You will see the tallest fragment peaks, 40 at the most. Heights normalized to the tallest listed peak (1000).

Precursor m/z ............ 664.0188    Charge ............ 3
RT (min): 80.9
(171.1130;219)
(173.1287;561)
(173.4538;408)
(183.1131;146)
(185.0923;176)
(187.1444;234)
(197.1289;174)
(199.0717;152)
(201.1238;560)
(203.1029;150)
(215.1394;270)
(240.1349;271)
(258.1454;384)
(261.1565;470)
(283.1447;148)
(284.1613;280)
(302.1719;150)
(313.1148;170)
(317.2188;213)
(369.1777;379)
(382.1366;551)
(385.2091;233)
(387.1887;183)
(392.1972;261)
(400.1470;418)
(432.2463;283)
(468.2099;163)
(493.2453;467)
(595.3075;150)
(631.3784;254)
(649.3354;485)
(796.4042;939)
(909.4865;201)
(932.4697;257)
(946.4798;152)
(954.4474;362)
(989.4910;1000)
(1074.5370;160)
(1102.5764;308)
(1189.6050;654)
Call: GDITVTTLSLGGEDAKN[Deamidated]GLK (very likely)
Mods: deamidation on N17 | Calculated mass: 1989.0266 Da | Mass error: +4.0 ppm | Share of listed intensity explained: 35% | Bond coverage: 8 of 19 | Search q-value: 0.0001 | From protein: Electron transfer flavoprotein subunit beta/FixA family protein (PSR69_08540, A0AAX3MAN5) | Precursor neutral mass: 1989.035 Da | Order not fixed by the main ion series: G1-T4, V5-L8, G12-D14, A15-K16, G18-K20
Identified fragments: y3+ = 317.22, y4+ = 432.25, y6+ = 631.38, y9+ = 932.47, y10+ = 989.49, y11+ = 1102.58, y12+ = 1189.61, y12++ = 595.31, b4+ = 387.19, b4-H2O+ = 369.18, a3+ = 258.15, int(TVT-H2O) = 284.16, int(TVT) = 302.17

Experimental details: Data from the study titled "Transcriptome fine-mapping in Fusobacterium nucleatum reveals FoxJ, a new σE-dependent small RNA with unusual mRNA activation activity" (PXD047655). Organism of origin: Fusobacterium nucleatum subsp. nucleatum ATCC 23726. Conditions of this sample: strain: ATCC 23726; material: cells; genome: NZ_CP028109.1. The enzyme used for digestion was trypsin. The spectra come from Orbitrap Fusion, and fragmentation was by HCD.